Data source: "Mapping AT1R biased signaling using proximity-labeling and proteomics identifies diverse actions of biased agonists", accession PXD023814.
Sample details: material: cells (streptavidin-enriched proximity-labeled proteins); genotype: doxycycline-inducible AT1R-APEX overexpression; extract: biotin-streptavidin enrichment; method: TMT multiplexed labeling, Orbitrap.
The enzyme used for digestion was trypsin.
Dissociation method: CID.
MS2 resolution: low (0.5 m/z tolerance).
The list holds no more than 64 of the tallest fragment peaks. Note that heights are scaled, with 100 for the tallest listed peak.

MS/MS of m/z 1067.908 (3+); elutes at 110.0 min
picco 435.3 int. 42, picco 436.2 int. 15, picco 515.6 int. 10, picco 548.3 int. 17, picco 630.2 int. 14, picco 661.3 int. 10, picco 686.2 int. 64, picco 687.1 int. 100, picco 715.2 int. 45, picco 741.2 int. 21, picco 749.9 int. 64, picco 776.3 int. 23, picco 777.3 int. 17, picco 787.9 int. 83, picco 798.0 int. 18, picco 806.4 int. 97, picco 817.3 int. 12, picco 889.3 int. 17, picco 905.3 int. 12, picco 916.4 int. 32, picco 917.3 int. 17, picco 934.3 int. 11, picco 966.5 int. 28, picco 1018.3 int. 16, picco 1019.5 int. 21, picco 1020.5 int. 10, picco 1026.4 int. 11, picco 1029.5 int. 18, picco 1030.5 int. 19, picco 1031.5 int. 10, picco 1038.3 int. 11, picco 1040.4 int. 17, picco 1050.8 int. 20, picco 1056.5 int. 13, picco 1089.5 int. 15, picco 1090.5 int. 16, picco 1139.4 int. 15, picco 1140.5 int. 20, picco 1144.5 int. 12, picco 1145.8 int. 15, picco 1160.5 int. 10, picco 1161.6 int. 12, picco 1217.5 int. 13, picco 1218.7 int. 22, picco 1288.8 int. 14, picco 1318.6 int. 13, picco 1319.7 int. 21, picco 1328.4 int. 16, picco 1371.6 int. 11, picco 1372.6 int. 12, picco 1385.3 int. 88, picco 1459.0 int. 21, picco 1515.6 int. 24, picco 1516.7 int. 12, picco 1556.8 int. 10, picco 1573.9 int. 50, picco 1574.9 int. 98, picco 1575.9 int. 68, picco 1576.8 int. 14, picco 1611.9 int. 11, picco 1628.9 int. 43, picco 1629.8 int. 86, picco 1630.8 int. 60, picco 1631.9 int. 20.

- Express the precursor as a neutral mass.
  The value is 3200.702 Da, the product of (m/z − 1.00728) and 3.

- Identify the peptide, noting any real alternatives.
    (tmt)-EAMQQVLDNLGSLPSATGAAELDLIFLR (99%)

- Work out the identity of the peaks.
  y3 at 435.3 | y3 isotope at 436.2 | y4 at 548.3 | y5 at 661.3 | y6 at 776.3 | y15^2+ at 787.9 | b5 at 817.3 | y7 at 889.3 | b6 at 916.4 | b6 isotope at 917.3 | y8 at 1018.3 | b7 or y20^2+ at 1029.5 | y9 at 1089.5 | b8 at 1144.5 | y10 at 1160.5 | y11 at 1217.5 | y12 at 1318.6 | b10 at 1371.6 | y13-17 at 1372.6 | b12 at 1515.6 | b12 isotope at 1516.7 | y15 at 1573.9 | b13-17 at 1611.9 | b13 at 1628.9

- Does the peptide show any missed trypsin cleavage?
  Zero missed sites.

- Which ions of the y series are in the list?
  y3, y4, y5, y6, y7, y8, y9, y10, y11, y12 and y15.